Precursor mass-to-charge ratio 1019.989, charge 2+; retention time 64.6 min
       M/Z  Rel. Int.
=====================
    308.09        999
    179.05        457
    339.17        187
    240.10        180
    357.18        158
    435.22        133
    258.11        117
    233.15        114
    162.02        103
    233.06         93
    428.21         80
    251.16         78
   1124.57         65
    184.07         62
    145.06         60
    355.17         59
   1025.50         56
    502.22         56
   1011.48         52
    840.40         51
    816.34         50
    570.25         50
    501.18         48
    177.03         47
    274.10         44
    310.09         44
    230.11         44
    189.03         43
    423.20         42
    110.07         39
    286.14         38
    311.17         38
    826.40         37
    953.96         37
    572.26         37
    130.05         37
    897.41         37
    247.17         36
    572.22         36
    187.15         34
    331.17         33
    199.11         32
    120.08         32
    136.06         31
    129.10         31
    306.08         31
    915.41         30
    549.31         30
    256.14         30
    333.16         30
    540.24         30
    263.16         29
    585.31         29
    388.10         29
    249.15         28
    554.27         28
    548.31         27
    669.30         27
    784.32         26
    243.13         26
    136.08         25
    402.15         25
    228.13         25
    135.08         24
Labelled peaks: imm. H = 110.07; a3 = 230.11; b3-18 = 240.10; b3 = 258.11; ADS internal = 274.10; VAD internal = 286.14; b4-18 = 339.17; b4 = 357.18; b5 = 428.21; y5 = 554.27; y6 = 669.30; y7 = 784.32; b9 = 816.34; b17(2+) = 840.40; y8 = 897.41; b10 = 915.41; b19(2+) = 953.96; precursor-17(2+) = 1011.48; y9 = 1025.50; y10 = 1124.57
Ranked matches:
  [Acetyl]-AGSVADSDAVVKLDDGHLNN | 99%
Modifications: acetylation on the N-terminus; Chemical formula: C84H135N25O34; Explained intensity: 29%; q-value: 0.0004; From protein: Galectin-related protein (Lgalsl, Q8VED9); Species: Mus musculus

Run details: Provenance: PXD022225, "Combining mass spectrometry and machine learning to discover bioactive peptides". The biological material was derived from Mus musculus. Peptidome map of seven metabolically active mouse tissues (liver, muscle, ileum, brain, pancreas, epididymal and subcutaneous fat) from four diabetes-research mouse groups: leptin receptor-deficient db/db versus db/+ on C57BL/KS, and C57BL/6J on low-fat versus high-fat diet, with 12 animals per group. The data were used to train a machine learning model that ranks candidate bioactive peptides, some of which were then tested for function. The spectra come from peptides that were not subjected to protease digestion. Fragmentation was carried out by HCD.